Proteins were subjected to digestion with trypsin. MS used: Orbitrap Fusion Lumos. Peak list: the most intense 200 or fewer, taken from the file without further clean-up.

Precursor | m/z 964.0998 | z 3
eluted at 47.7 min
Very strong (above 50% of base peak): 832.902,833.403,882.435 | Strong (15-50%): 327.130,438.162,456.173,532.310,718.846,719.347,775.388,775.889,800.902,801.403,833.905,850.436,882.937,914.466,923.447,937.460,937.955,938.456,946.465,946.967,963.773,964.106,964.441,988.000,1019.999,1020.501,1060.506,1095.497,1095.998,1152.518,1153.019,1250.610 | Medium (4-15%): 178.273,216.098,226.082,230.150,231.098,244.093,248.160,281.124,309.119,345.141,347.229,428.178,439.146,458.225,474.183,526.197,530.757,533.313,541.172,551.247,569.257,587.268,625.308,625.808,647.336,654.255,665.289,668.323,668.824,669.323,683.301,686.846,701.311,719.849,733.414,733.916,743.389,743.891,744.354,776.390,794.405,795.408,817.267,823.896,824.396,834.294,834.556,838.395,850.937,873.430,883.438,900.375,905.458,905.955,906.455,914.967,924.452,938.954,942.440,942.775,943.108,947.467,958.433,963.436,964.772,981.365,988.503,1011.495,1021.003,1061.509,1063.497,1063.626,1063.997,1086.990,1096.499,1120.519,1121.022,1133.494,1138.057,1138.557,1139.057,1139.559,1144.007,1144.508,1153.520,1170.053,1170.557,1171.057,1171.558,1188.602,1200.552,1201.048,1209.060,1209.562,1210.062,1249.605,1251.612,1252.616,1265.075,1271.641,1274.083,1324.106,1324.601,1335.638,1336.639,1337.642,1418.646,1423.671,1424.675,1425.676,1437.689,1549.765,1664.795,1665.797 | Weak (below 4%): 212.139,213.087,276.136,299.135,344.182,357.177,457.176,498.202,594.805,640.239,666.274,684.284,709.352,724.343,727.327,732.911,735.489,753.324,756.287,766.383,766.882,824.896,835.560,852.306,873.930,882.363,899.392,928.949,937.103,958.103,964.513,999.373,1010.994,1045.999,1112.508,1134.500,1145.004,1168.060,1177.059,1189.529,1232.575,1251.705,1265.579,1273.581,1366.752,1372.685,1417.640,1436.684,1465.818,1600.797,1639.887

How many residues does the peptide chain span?
Its length is 24 residues.

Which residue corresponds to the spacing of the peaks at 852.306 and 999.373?
The spacing comes out at 147.067. That corresponds to phenylalanine (F), residue mass 147.068.

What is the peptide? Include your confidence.
#1 ENTELNC(triox)FQVDLTM(ox)KHEFDGQVTK, fairly high

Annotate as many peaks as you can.
int(TE-18) = 213.087 | a(2) = 216.098 | b(2)-18 = 226.082 | y(2)-18 = 230.150 | int(TE) = 231.098 | b(2) = 244.093 | y(2) = 248.160 | int(FQ) = 276.136 | b(3)-18 = 327.130 | int(TEL) = 344.182 | b(3) = 345.141 | y(3) = 347.229 | int(ELN) = 357.177 | b(4)-18 = 456.173 | b(4)-18 13C = 457.176 | int(NTEL) = 458.225 | b(4) = 474.183 | int(LNC(triox)F) = 526.197 | y(9)(2+) = 530.757 | y(5) = 532.310 | y(5) 13C = 533.313 | int(NC(triox)FQ) = 541.172 | b(5)-18 = 569.257 | b(5) = 587.268 | y(10)(2+) = 594.805 | y(6) = 647.336 | y(11)(2+) = 668.323 | y(11)(2+) 13C = 668.824 | y(11)(2+) 13C2 = 669.323 | b(6)-18 = 683.301 | b(6)-17 = 684.284 | y(12)-64(2+) = 686.846 | b(6) = 701.311 | y(12)(2+) = 718.846 | y(12)(2+) 13C = 719.347 | y(12)(2+) 13C2 = 719.849 | y(13)-64(2+) = 743.389 | y(13)-64(2+) 13C = 743.891 | y(13)-18(2+) = 766.383 | y(13)-18(2+) 13C = 766.882 | y(13)(2+) = 775.388 | y(13)(2+) 13C = 775.889 | y(13)(2+) 13C2 = 776.390 | y(7) = 794.405 | y(7) 13C = 795.408 | y(14)-64(2+) = 800.902 | y(14)-64(2+) 13C = 801.403 | y(14)-18(2+) = 823.896 | y(14)-18(2+) 13C = 824.396 | y(14)-18(2+) 13C2 = 824.896 | y(14)(2+) = 832.902 | y(14)(2+) 13C = 833.403 | y(14)(2+) 13C2 = 833.905 | b(7)-18 = 834.294 | y(15)-64(2+) = 850.436 | y(15)-64(2+) 13C = 850.937 | b(7) = 852.306 | y(15)-18(2+) = 873.430 | y(15)-18(2+) 13C = 873.930 | y(15)(2+) = 882.435 | y(15)(2+) 13C = 882.937 | y(15)(2+) 13C2 = 883.438 | y(16)-64(2+) = 914.466 | y(16)-64(2+) 13C = 914.967 | y(8) = 923.447 | y(8) 13C = 924.452 | y(16)-18(2+) = 937.460 | y(16)-17(2+) = 937.955 | y(16)-17(2+) 13C = 938.456 | y(16)-17(2+) 13C2 = 938.954 | parent-64(3+) = 942.775 | parent-64(3+) 13C = 943.108 | y(16)(2+) = 946.465 | y(16)(2+) 13C = 946.967 | y(16)(2+) 13C2 = 947.467 | parent-18(3+) = 958.103 | parent-18(3+) 13C = 958.433 | parent(3+) = 964.106 | parent(3+) 13C = 964.441 | parent(3+) 13C2 = 964.772 | b(8)-18 = 981.365 | y(17)-64(2+) = 988.000 | y(17)-64(2+) 13C = 988.503 | b(8) = 999.373 | y(17)-18(2+) = 1010.994 | y(17)-18(2+) 13C = 1011.495 | y(17)(2+) = 1019.999 | y(17)(2+) 13C = 1020.501 | y(17)(2+) 13C2 = 1021.003 | y(9) = 1060.506 | y(9) 13C = 1061.509 | y(18)-64(2+) = 1063.497 | y(18)-64(2+) 13C = 1063.997 | y(18)-17(2+) = 1086.990 | y(18)(2+) = 1095.497 | y(18)(2+) 13C = 1095.998 | y(18)(2+) 13C2 = 1096.499 | y(19)-64(2+) = 1120.519 | y(19)-64(2+) 13C = 1121.022 | y(19)-17(2+) = 1144.007 | y(19)-17(2+) 13C = 1144.508 | y(19)-17(2+) 13C2 = 1145.004 | y(19)(2+) = 1152.518 | y(19)(2+) 13C = 1153.019 | y(19)(2+) 13C2 = 1153.520 | y(20)-64(2+) = 1177.059 | y(10) = 1188.602 | y(20)-17(2+) = 1200.552 | y(20)-17(2+) 13C = 1201.048 | y(20)(2+) = 1209.060 | y(20)(2+) 13C = 1209.562 | y(20)(2+) 13C2 = 1210.062 | y(21)-17(2+) = 1265.075 | y(21)-17(2+) 13C = 1265.579 | y(11)-64 = 1271.641 | y(21)(2+) = 1273.581 | y(21)(2+) 13C = 1274.083 | y(22)(2+) = 1324.106 | y(22)(2+) 13C = 1324.601 | y(11) = 1335.638 | y(11) 13C = 1336.639 | y(11) 13C2 = 1337.642 | y(12)-64 = 1372.685 | y(12) = 1436.684 | y(12) 13C = 1437.689 | y(13) = 1549.765 | y(14)-64 = 1600.797 | y(14) = 1664.795 | y(14) 13C = 1665.797

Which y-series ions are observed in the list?
y2, y3, y5, y6, y7, y8, y9, y10, y11, y12, y13, y14, y15, y16, y17, y18, y19, y20, y21 and y22.